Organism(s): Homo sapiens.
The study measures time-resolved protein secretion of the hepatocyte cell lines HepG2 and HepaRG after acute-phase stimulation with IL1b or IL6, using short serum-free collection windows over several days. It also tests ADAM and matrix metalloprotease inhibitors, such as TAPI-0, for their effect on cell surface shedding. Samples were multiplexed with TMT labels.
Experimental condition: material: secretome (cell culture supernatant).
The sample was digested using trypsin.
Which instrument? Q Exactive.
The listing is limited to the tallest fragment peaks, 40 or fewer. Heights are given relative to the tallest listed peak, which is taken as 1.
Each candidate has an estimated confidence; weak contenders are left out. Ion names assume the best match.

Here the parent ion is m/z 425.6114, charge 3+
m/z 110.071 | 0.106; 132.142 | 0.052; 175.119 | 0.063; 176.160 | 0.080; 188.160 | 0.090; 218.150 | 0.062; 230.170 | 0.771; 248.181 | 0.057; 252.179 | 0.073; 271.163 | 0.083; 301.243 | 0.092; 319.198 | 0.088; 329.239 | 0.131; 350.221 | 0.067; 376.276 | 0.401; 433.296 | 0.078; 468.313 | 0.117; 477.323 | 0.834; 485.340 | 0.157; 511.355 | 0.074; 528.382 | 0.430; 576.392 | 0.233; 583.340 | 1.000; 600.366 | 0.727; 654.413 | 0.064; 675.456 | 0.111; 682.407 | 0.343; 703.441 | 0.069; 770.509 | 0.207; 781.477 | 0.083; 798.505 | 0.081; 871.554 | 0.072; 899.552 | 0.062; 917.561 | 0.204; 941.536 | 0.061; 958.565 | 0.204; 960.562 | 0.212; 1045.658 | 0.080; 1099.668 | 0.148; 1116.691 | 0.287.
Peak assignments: 376.276 is y1 | 477.323 is y2 | 576.392 is y3 | 675.456 is y4 | 329.239 is b1 | 485.340 is b2 | 600.366 is b3 | 350.221 is b4^2 | 798.505 is b5 | 899.552 is b6 | 468.313 is b2-NH3 | 583.340 is b3-NH3 | 682.407 is b4-NH3 | 781.477 is b5-NH3 | 301.243 is a1 | 770.509 is a5 | 871.554 is a6 | 230.170 is cleaved tag
Likeliest peptide: [+229.1629]-VRDVVTK[+229.1629]
Certainty: 99%
Close rivals: none in contention
Modifications: a TMT 6/10/11-plex tag on the N-terminus and a TMT 6/10/11-plex tag on K7
Molecular formula: C51[13C]8H105N13[15N]2O15
Precursor error: +0.0 ppm
Backbone bonds with an ion: 6 of 6
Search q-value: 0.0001
Source protein: Heat shock protein 75 kDa, mitochondrial (TRAP1, Q12931)
Protein positions: 270-276